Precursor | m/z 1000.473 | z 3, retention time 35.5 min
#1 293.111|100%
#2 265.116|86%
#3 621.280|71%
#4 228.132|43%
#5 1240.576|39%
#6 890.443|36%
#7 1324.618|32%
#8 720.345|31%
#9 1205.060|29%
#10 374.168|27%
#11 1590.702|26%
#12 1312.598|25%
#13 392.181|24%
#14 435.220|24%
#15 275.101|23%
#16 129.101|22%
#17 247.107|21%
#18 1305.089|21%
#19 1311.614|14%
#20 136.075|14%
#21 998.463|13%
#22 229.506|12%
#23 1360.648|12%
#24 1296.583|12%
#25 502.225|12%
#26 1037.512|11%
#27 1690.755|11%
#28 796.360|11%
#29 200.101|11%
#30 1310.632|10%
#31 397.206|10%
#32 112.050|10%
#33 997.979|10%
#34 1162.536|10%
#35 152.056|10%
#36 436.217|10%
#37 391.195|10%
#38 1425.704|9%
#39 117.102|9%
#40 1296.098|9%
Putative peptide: EYVQASNNVSFAVHEGETFGLVGESGSGK
Chance of being right: 90%
Chemical formula: C130H195N35O47
Monoisotopic mass: 2998.3945 Da
Intensity explained: 75%
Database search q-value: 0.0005
Organism: Vibrio cholerae
What each peak is:
435.220: y5
621.280: y7
720.345: y8
890.443: y10
1037.512: y11
1324.618: y14
1590.702: y16
997.979: y20^2+
1205.060: y24^2+
1240.576: y25^2+
293.111: b2
392.181: b3
129.101: y1-H2O
1296.098: y26-NH3^2+
275.101: b2-H2O
374.168: b3-H2O
502.225: b4-H2O
265.116: a2
200.101: internal QA
228.132: internal VQ
391.195: internal YVQ
136.075: immonium Y

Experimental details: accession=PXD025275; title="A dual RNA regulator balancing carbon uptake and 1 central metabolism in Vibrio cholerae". In terms of species, the sample is from Vibrio cholerae O1 biovar El Tor str. N16961. Conditions of this sample: material: cell lysate immunoprecipitate; genotype: wild type with SPA-tagged vcdP over-expression plasmid; treatment: anti-FLAG pull-down; medium: LB; time: mid-log phase. The peptides result from digestion with trypsin. Spectra were acquired by HCD fragmentation; the instrument was Q Exactive Plus.